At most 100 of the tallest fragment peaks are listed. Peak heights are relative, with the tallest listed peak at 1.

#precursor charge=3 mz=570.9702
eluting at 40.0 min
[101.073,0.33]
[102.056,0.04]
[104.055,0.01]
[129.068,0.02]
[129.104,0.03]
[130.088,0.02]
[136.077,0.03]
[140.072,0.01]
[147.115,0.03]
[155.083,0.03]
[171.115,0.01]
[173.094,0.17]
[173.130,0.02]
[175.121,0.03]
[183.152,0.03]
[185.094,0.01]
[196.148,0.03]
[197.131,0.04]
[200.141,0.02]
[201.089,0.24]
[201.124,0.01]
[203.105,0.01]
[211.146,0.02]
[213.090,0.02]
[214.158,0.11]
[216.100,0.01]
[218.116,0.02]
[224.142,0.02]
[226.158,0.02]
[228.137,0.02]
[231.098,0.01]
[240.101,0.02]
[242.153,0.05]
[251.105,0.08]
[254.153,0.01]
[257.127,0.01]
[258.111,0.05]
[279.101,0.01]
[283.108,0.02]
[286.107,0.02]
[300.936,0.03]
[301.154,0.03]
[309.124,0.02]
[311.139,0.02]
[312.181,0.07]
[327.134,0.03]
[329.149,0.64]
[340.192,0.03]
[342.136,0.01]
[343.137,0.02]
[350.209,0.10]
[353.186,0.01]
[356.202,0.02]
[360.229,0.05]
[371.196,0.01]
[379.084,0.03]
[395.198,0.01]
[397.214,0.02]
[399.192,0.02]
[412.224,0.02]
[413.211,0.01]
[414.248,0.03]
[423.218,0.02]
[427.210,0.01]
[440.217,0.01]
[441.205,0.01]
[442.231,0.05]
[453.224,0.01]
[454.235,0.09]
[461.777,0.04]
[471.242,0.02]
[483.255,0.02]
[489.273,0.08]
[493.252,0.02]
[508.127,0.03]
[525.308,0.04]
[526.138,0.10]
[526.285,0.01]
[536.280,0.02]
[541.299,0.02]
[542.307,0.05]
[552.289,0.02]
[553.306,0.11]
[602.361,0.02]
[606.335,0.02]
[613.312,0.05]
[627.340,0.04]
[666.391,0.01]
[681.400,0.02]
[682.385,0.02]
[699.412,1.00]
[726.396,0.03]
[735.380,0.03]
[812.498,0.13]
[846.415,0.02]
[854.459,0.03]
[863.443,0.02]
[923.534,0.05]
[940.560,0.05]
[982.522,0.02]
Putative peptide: ETNIATVQQISVDHR [90%]
Mods: none
Chemical formula: C71H119N23O26
Precursor mass error: +11.2 ppm
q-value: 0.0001
Observed mass: 1709.889 Da
Peak labels: 175.121 y1 +R, 312.181 y2 +H, 427.210 y3 +D, 526.285 y4 +V, 613.312 y5 +S, 726.396 y6 +I, 854.459 y7 +Q, 982.522 y8 +Q, 541.299 y9^2 +V, 627.340 y11^2 +AT, 231.098 b2 +ET, 483.255 y8-NH3^2, 213.090 b2-H2O, 327.134 b3-H2O, 440.217 b4-H2O, 441.205 b4-NH3, 102.056 a1, 203.105 a2, 101.073 imm. Q
Probable co-eluting peptide: AEQIPIENVK (2+, m/z 570.82): 147.115 y1, 201.089 b2, 329.149 b3, 360.229 y3, 489.273 y4, 602.361 y5, 699.412 y6, 812.498 y7, 940.560 y8

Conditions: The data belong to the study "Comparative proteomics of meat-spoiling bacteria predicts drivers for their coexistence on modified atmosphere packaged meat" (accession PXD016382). Sample details: material: bacterial cells; medium: meat simulation medium; time: exponential growth phase. Proteolysis was carried out with trypsin. Spectra were acquired by HCD fragmentation; the instrument was Q Exactive HF-X.